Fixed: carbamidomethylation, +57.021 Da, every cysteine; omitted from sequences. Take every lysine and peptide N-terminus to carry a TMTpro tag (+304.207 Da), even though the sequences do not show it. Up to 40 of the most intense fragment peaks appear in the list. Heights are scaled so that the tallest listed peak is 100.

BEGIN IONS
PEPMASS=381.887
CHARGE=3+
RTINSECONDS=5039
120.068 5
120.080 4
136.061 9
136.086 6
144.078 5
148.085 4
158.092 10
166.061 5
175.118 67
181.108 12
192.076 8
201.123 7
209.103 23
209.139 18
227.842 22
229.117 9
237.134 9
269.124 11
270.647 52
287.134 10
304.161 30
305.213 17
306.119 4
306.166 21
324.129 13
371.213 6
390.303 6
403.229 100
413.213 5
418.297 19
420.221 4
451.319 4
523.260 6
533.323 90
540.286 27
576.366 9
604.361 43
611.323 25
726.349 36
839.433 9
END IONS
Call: LDAHVER, probability 0.99
Mods: only the fixed ones
Chemical formula: C43[13C]7H83N13[15N]2O15
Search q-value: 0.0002
Protein: Peroxisomal ATPase PEX1 (PEX1, O43933)
Order taken from the database: none
Annotation: 175.12 y1, 304.16 y2, 403.23 y3, 540.29 y4, 270.65 y4++, 611.32 y5, 306.17 y5++, 726.35 y6, 418.30 b1, 533.32 b2, 604.36 b3, 371.21 b4++, 158.09 y1-NH3, 287.13 y2-NH3, 523.26 y4-NH3, 390.30 a1, 576.37 a3, 181.11 int. AH-CO, 201.12 int. VE-CO, 209.10 int. AH, 209.14 int. HV-CO, 229.12 int. VE, 237.13 int. HV, 324.13 int. DAH, 305.21 intact tag

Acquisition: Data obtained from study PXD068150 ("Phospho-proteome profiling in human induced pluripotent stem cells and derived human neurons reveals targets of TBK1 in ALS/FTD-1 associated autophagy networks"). Sample organism: Homo sapiens. The sample: method: TMTpro 18-plex, Orbitrap HCD MS2. Digestion protease: trypsin. The experiment used HCD for fragmentation.